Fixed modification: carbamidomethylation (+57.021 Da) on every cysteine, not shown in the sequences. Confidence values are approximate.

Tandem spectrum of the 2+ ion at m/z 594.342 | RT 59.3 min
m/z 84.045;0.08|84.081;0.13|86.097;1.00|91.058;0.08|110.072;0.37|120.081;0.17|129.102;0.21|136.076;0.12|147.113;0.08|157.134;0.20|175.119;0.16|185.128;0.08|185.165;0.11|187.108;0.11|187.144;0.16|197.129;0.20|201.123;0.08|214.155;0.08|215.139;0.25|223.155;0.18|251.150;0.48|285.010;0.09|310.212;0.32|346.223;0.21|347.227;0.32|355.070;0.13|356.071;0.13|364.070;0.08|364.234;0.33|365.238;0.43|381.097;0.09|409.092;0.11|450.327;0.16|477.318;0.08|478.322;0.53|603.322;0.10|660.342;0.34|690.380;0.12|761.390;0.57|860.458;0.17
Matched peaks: y1+ (175.119) | y7+ (603.322) | y8+ (660.342) | y9+ (761.390) | y10+ (860.458) | b2+ (215.139) | b2-H2O+ (197.129) | b3-H2O+ (310.212) | a2+ (187.144) | L/I immonium (86.097)
Sequence: LTLVTGGGSGIGR
Chance of being right: 0.99
Elemental formula: C50H90N16O17 | Matched intensity: 38% | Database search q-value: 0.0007 | Precursor neutral mass: 1186.669 Da | Residues whose order the peaks leave open: L1-T2, G7-G12

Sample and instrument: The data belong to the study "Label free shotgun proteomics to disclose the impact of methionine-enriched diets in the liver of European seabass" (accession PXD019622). The sample is from Dicentrarchus labrax. Sample details: material: liver; time: 85 days of feeding. The peptides come from proteins digested with trypsin. The peptides were measured on Q Exactive.